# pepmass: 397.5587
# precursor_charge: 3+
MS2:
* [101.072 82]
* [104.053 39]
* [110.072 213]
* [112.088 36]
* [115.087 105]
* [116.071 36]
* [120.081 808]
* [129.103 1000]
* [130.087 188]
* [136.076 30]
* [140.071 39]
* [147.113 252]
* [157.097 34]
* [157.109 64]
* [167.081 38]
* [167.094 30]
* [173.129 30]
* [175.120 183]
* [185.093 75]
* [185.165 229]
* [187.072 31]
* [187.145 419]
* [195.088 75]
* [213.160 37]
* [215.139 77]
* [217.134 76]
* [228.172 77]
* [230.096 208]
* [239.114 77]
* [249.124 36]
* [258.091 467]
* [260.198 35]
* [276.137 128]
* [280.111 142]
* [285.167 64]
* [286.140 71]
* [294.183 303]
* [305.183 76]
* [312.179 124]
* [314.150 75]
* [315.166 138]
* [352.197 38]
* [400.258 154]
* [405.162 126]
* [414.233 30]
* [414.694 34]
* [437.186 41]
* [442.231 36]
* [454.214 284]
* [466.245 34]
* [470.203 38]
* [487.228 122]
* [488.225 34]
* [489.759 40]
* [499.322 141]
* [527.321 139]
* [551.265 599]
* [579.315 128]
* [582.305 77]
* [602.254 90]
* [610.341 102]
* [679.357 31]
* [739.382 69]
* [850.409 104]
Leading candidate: IVKGEIPC[+57.0215]FK
Conf.: very high, 99%
Mods: carbamidomethylation on C8 | Molecular formula: C55H91N13O14S | Precursor error: +1.1 ppm | Backbone bonds with an ion: 7 of 9 | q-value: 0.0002 | Protein's organism: Neurospora crassa
Matched peaks: 120.081 = immonium F, 129.103 = y1-H2O, 130.087 = y1-NH3, 147.113 = y1, 185.165 = a2, 213.160 = b2, 276.137 = y4 2+, 294.183 = y2, 315.166 = internal KGE, 405.162 = internal PC[+57.0215]F, 414.233 = internal VKGE, 437.186 = y3-NH3, 454.214 = y3, 489.759 = y8 2+, 499.322 = a5, 527.321 = b5, 551.265 = y4, 850.409 = y7

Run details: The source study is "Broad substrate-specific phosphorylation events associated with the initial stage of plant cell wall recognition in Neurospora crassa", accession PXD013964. The sample was taken from Neurospora crassa. Sample details: strain: FGSC 2489; genotype: wild type; medium: Vogel's salts, pre-grown on 2% sucrose; treatment: cellobiose; dose: 0.5%; time: 2 minute. Digestion of the proteins employed trypsin. Mass spectrometer: Q Exactive.